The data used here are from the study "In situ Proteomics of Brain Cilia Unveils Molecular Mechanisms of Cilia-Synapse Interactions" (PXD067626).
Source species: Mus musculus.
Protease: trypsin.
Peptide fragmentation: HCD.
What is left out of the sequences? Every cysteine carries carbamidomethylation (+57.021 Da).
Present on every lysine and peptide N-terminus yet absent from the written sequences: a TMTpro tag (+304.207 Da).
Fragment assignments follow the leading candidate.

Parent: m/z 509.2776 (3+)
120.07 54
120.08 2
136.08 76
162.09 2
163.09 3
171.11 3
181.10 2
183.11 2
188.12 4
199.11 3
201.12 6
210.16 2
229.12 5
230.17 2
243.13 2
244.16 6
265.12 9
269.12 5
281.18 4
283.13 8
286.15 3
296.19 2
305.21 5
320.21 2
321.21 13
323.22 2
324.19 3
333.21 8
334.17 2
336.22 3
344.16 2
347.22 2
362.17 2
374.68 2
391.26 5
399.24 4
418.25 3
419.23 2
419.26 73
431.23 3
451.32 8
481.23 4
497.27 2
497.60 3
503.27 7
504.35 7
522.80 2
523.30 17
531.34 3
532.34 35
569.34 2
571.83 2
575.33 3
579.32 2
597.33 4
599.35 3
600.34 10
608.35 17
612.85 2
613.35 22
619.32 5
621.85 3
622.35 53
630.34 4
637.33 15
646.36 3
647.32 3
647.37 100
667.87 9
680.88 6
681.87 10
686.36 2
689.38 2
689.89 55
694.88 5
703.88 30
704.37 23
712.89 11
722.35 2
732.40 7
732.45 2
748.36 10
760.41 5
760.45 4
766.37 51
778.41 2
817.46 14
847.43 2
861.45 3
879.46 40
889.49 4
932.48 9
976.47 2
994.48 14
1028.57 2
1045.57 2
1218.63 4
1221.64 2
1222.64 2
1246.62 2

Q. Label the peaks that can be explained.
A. 120.07 y(1) +T, 283.13 y(2) +Y, 481.23 y(4) +PT, 637.33 y(5) +R, 766.37 y(6) +E, 879.46 y(7) +I, 994.48 y(8) +D, 419.26 b(1) +N, 532.34 b(2) +L, 647.37 b(3) +D, 760.45 b(4) +I, 889.49 b(5) +E, 523.30 b(6)++ +R, 571.83 b(7)++ +P, 622.35 b(8)++ +T, 703.88 b(9)++ +Y, 265.12 y(2)-H2O, 619.32 y(5)-H2O, 748.36 y(6)-H2O, 374.68 y(6)-H2O++, 861.45 y(7)-H2O, 431.23 y(7)-H2O++, 976.47 y(8)-H2O, 630.34 b(3)-NH3, 1028.57 b(6)-NH3, 613.35 b(8)-H2O++, 694.88 b(9)-H2O++, 391.26 a(1), 504.35 a(2), 732.45 a(4), 503.27 p-H2O+++, 171.11 internal PT-CO, 181.10 internal PT-H2O, 199.11 internal PT, 201.12 internal LD-CO, 229.12 internal LD, 243.13 internal IE, 286.15 internal ER, 344.16 internal PTY-H2O, 362.17 internal PTY, 399.24 internal IER, 136.08 Imm-Y, 305.21 whole tag

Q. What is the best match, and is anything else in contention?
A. NLDIERPTYT
Conf.: 0.99

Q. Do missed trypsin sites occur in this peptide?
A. Count: 0.